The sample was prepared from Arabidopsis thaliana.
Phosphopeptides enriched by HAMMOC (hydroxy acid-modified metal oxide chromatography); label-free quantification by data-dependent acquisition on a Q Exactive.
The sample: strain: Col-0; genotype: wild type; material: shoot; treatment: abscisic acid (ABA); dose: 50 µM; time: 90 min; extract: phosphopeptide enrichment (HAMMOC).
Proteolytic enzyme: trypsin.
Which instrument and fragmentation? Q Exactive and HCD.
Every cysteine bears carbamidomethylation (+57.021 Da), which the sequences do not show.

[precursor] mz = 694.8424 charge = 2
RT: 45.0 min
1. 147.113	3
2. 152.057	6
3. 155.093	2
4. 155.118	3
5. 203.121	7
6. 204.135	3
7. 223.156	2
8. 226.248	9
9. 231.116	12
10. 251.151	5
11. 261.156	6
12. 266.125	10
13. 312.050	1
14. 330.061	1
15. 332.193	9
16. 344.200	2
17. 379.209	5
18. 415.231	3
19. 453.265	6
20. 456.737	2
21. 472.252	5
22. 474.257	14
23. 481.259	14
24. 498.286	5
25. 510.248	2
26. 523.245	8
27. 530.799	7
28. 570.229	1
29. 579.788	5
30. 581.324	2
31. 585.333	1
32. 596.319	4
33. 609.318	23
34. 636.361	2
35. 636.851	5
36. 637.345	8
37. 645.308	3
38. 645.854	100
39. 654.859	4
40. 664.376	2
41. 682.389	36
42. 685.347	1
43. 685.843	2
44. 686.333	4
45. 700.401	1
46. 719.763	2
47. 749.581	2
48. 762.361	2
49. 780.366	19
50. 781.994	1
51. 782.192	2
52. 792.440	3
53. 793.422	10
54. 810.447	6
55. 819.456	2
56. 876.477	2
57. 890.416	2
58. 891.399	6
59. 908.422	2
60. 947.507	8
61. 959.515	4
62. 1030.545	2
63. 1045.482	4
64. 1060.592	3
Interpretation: VMIHQPLGT[Phospho]AGGK
Estimated probability: 99%
Competing matches: none in contention
PTMs: phosphorylation on T9; Elemental formula: C57H98N17O19PS; Calculated mass: 1387.6683 Da; Error: +1.4 ppm; Share of listed intensity explained: 84%; Bond coverage: 11 of 12; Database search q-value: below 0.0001; Neutral mass: 1387.670 Da; Stretches of unproven order: P6-L7
Peaks accounted for:
1. 147.113	3 <y1>
2. 152.057	6 <unknown>
3. 155.093	2 <unknown>
4. 155.118	3 <unknown>
5. 203.121	7 <a2>
6. 204.135	3 <y2>
7. 223.156	2 <internal-IH-CO>
8. 226.248	9 <unknown>
9. 231.116	12 <b2>
10. 251.151	5 <internal-IH>
11. 261.156	6 <y3>
12. 266.125	10 <internal-HQ>
13. 312.050	1 <unknown>
14. 330.061	1 <unknown>
15. 332.193	9 <y4>
16. 344.200	2 <b3>
17. 379.209	5 <internal-IHQ>
18. 415.231	3 <y5-H3PO4>
19. 453.265	6 <a4>
20. 456.737	2 <unknown>
21. 472.252	5 <y6-H3PO4>
22. 474.257	14 <y10-H3PO4^2>
23. 481.259	14 <b4>
24. 498.286	5 <unknown>
25. 510.248	2 <internal-MIHQ>
26. 523.245	8 <y10^2>
27. 530.799	7 <y11-H3PO4^2>
28. 570.229	1 <y6>
29. 579.788	5 <y11^2>
30. 581.324	2 <a5>
31. 585.333	1 <y7-H3PO4>
32. 596.319	4 <y12-H3PO4^2>
33. 609.318	23 <b5>
34. 636.361	2 <unknown>
35. 636.851	5 <unknown>
36. 637.345	8 <unknown>
37. 645.308	3 <y12^2>
38. 645.854	100 <precursor-H3PO4^2>
39. 654.859	4 <unknown>
40. 664.376	2 <unknown>
41. 682.389	36 <y8-H3PO4>
42. 685.347	1 <unknown>
43. 685.843	2 <precursor-H2O^2>
44. 686.333	4 <precursor-NH3^2>
45. 700.401	1 <unknown>
46. 719.763	2 <unknown>
47. 749.581	2 <unknown>
48. 762.361	2 <y8-H2O>
49. 780.366	19 <y8>
50. 781.994	1 <unknown>
51. 782.192	2 <unknown>
52. 792.440	3 <unknown>
53. 793.422	10 <unknown>
54. 810.447	6 <y9-H3PO4>
55. 819.456	2 <b7>
56. 876.477	2 <b8>
57. 890.416	2 <y9-H2O>
58. 891.399	6 <y9-NH3>
59. 908.422	2 <y9>
60. 947.507	8 <y10-H3PO4>
61. 959.515	4 <b9-H3PO4>
62. 1030.545	2 <b10-H3PO4>
63. 1045.482	4 <y10>
64. 1060.592	3 <y11-H3PO4>